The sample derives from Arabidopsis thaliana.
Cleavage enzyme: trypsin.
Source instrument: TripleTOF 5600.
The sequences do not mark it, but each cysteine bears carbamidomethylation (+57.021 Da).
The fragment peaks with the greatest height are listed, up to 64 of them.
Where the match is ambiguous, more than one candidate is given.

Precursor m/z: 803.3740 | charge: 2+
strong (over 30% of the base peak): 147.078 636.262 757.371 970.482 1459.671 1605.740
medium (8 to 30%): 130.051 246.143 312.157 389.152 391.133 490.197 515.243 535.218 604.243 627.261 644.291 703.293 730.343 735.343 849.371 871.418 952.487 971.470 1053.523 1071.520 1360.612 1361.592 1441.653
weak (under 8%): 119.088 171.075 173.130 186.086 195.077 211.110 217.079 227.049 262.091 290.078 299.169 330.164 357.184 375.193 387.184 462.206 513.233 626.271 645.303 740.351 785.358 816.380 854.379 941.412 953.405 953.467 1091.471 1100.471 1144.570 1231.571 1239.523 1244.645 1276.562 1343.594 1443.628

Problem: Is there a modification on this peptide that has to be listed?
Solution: None.

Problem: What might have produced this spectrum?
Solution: DTLGQEINVTCEVQ
Confidence: 0.99
Lower-ranked matches: none in contention

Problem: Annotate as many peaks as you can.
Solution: {"147.078": "y1+", "246.143": "y2+", "375.193": "y3+", "535.218": "y4+", "636.262": "y5+", "735.343": "y6+", "849.371": "y7+", "1276.562": "y11+", "217.079": "b2+", "330.164": "b3+", "387.184": "b4+", "515.243": "b5+", "644.291": "b6+", "757.371": "b7+", "871.418": "b8+", "970.482": "b9+", "1071.520": "b10+", "1231.571": "b11+", "1360.612": "b12+", "1459.671": "b13+", "130.051": "y1-NH3+", "357.184": "y3-H2O+", "312.157": "b3-H2O+", "626.271": "b6-H2O+", "627.261": "b6-NH3+", "740.351": "b7-NH3+", "854.379": "b8-NH3+", "952.487": "b9-H2O+", "953.467": "b9-NH3+", "1053.523": "b10-H2O+", "1343.594": "b12-NH3+", "1441.653": "b13-H2O+", "1605.740": "precursor+", "186.086": "internal GQ", "290.078": "internal CE", "299.169": "internal LGQ", "490.197": "internal VTCE"}

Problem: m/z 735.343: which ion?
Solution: At m/z 735.343 the ion is y6+, which denotes the last 6 residues (VTCEVQ), charge 1+.

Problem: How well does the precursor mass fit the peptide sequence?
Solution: Error in ppm: -1.1 (calculated m/z 803.3749).

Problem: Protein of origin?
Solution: ATP synthase subunit beta, chloroplastic (atpB, P19366), residues 53 to 66.

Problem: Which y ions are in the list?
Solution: y1, y2, y3, y4, y5, y6, y7 and y11.